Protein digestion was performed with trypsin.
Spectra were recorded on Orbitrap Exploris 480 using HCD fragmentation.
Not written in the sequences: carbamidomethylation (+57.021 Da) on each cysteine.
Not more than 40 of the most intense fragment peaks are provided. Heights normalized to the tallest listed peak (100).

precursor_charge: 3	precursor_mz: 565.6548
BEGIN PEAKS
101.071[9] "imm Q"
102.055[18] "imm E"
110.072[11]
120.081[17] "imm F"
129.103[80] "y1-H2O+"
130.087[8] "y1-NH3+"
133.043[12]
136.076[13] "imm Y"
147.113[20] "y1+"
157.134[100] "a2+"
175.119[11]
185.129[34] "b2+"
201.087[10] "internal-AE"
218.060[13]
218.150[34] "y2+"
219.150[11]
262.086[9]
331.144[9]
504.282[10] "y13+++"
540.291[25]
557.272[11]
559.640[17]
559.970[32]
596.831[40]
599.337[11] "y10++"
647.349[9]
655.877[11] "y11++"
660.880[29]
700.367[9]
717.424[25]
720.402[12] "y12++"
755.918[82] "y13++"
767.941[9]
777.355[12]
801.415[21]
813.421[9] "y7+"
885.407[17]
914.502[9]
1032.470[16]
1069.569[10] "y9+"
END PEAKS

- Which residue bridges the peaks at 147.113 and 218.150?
  The distance between the peaks is 71.037, which fits the residue mass of alanine (A), 71.037.

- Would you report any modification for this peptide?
  None.

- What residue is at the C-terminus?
  Lysine, symbol K.

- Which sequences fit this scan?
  {"AIAEIKKQYAVFDAK": "very strong"}
Likely also present: CGLTYVYQK [z=2] - b2+ 218.060, b3+ 331.144, y5+ 700.367, y6+ 801.415, y7+ 914.502